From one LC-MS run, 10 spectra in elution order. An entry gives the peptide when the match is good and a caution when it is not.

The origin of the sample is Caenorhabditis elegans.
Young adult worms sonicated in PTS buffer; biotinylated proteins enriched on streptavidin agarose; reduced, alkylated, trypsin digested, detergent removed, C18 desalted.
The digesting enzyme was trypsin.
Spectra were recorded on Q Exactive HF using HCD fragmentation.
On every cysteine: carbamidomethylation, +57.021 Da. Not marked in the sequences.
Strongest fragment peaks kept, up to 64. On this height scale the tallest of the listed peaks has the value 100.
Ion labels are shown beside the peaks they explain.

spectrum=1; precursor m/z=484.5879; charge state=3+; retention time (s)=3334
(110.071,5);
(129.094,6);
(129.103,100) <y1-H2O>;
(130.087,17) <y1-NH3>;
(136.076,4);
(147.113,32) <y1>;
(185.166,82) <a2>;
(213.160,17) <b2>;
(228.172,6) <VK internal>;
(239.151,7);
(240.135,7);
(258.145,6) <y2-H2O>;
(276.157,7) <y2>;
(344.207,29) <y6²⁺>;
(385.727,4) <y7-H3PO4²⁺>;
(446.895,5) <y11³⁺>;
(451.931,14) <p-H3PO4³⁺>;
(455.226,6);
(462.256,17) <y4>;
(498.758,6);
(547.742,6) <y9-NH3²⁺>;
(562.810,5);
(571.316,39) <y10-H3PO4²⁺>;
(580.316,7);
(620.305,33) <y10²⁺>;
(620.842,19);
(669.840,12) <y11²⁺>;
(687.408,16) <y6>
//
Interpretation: IVKQDT(ph)PKSVEK
Conf.: high, 99%
Other possibilities: none close
PTMs: phosphorylation on T6
Elemental formula: C60H107N16O23P
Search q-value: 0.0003
Protein: Ras GTPase-activating protein-binding protein gtbp-1 (gtbp-1, Q21351)
Position in protein: 204-215

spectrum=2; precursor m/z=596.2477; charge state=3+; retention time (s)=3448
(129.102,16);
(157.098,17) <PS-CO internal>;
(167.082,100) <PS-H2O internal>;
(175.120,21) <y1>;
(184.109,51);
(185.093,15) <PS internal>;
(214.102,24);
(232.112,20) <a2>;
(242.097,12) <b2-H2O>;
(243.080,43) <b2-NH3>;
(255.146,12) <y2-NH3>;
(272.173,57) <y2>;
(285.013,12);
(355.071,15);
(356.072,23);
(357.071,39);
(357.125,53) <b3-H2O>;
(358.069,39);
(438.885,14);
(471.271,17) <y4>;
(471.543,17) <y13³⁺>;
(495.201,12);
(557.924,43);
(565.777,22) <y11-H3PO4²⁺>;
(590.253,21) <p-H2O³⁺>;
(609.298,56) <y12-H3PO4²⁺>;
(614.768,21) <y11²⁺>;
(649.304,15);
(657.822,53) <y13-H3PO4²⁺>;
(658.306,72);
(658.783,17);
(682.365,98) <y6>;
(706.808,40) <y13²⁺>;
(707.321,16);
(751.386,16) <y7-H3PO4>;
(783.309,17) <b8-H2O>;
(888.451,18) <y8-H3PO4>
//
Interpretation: QMDPSGGQHS(ph)PNAQPR
Conf.: high, 99%
Other possibilities: none close
PTMs: phosphorylation on S10
Elemental formula: C68H108N25O28PS
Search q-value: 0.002
Protein: DAF-15 (daf-15, Q68TI8)
Position in protein: 681-696

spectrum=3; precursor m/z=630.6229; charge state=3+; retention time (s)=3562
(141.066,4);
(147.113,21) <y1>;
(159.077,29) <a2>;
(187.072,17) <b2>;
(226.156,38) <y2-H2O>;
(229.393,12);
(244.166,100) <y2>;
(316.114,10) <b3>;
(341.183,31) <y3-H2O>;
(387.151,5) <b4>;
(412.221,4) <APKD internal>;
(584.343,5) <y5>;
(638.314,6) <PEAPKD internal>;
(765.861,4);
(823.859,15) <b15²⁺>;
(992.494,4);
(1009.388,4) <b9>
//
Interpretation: DAEAST(ph)PKEPEAPKDPK
Conf.: medium, 75%
Other possibilities: DAEAS(ph)TPKEPEAPKDPK (very low, 15%)
Positional isomers that this scan does not fully resolve.
Protein: Calponin homology domain-containing protein (chdp-1, P91027)
Position in protein: 89-105

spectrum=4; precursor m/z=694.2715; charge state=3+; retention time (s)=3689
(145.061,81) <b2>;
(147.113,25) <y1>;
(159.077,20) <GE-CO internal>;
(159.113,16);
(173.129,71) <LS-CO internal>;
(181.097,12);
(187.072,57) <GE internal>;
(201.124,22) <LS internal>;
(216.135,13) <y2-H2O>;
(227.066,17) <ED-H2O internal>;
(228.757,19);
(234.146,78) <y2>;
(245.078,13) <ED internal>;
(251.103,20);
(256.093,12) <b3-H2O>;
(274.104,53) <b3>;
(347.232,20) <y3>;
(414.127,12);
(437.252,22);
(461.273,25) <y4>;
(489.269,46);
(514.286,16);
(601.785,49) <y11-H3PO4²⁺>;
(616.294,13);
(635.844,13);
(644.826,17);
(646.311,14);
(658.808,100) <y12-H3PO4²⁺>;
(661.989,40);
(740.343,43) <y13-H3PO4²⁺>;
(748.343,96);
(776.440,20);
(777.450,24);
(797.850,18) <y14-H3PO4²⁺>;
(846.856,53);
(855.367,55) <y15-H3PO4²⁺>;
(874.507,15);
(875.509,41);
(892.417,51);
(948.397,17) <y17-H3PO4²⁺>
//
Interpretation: SGEDDYNS(ph)DDEANKNLSK
Conf.: high, 99%
Other possibilities: none close
PTMs: phosphorylation on S8
Elemental formula: C79H122N23O41P
Protein: PSP proline-rich domain-containing protein (sftb-2, O16997)
Position in protein: 2-19

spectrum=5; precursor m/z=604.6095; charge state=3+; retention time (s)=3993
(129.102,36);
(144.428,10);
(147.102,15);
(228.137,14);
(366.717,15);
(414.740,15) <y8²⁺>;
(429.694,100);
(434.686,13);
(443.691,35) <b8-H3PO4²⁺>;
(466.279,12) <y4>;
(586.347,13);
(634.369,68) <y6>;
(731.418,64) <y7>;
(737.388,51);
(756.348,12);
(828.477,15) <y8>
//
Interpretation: SREESMS(ph)PPPPAPPPR
Conf.: medium, 65%
Other possibilities: S(ph)REESMSPPPPAPPPR (very low, 10%); SREES(ph)MSPPPPAPPPR (very low, 10%)
Positional isomers that this scan does not fully resolve.
Protein: Serine/threonine-protein kinase mig-15 (mig-15, Q23356)
Position in protein: 526-541

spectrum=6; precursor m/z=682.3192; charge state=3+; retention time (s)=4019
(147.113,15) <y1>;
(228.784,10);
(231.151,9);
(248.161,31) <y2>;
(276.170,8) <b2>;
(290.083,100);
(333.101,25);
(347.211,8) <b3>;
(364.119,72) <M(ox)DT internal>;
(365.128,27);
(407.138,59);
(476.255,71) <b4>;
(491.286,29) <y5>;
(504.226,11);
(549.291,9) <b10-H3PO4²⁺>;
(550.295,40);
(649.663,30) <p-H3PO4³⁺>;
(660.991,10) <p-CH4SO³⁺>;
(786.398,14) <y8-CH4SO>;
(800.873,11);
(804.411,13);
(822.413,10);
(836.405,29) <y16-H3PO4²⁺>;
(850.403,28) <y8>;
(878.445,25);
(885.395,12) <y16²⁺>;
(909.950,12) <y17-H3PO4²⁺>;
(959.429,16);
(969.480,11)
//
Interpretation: KFAEVERPAS(ph)PM(ox)DTAATK
Conf.: fairly high, 90%
Other possibilities: none close
PTMs: phosphorylation on S10 and oxidation on M12
Elemental formula: C84H138N23O32PS
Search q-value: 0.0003
Protein: RIIa domain-containing protein (CELE_F39H12.3, Q20199)
Position in protein: 70-87

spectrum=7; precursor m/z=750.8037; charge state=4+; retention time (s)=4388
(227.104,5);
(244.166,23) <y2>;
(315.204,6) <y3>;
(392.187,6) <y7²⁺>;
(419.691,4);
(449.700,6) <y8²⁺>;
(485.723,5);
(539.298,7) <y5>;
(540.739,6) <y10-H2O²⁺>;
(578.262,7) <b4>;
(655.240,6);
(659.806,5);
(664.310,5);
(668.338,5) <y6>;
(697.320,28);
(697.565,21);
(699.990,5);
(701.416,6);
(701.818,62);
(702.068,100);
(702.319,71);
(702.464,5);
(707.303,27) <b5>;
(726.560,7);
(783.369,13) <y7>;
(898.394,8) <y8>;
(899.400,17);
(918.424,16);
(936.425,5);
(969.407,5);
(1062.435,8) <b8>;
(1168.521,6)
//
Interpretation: ERYEEPEEVRPPS(ph)GS(ph)EADDESHAPK
Conf.: fairly high, 90%
Other possibilities: none close
PTMs: phosphorylation on S13 and phosphorylation on S15
Elemental formula: C118H180N34O54P2
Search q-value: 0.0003
Protein: AO13 ankyrin (unc-44, Q17343)
Position in protein: 4676-4700

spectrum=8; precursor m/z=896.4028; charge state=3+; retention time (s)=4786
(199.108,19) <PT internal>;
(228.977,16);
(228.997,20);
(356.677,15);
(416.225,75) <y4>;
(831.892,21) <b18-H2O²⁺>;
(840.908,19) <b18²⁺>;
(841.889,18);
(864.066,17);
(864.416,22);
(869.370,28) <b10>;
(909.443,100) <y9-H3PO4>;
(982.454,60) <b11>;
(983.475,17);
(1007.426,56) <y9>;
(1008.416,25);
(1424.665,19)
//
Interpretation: SSGGGDGTIHIPSADAKEPTPES(ph)PGSR
Conf.: low, 55%
Other possibilities: SSGGGDGTIHIPSADAKEPT(ph)PESPGSR (very low, 5%)
Positional isomers that this scan does not fully resolve.

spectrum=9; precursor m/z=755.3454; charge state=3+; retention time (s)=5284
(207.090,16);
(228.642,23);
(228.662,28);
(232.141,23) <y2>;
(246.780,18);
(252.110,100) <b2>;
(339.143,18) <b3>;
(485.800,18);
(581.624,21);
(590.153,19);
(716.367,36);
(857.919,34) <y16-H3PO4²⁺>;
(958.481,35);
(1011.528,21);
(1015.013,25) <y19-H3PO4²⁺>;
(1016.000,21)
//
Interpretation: HNSISAGS(ph)PLNNDRNVFEGR
Conf.: medium, 65%
Other possibilities: HNSIS(ph)AGSPLNNDRNVFEGR (very low, 25%)
Positional isomers that this scan does not fully resolve.
Protein: Intersectin-1 (itsn-1, A0A0K3AS36)
Position in protein: 146-165

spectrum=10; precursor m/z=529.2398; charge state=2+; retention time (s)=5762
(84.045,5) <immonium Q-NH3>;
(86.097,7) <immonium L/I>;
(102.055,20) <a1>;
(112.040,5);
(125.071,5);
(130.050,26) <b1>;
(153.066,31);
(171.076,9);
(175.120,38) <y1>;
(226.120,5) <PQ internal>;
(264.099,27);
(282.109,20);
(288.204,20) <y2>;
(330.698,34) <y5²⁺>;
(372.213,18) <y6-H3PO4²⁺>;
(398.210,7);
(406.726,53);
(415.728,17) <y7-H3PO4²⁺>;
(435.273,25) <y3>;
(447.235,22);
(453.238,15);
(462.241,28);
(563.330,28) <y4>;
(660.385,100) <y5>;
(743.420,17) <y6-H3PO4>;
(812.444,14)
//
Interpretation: (ac)-SST(ph)PQFLR
Conf.: high, 98%
Other possibilities: none close
PTMs: acetylation on the N-terminus and phosphorylation on T3
Elemental formula: C43H69N12O17P
Protein: Galectin (lec-1, O45904)
Position in protein: 2-9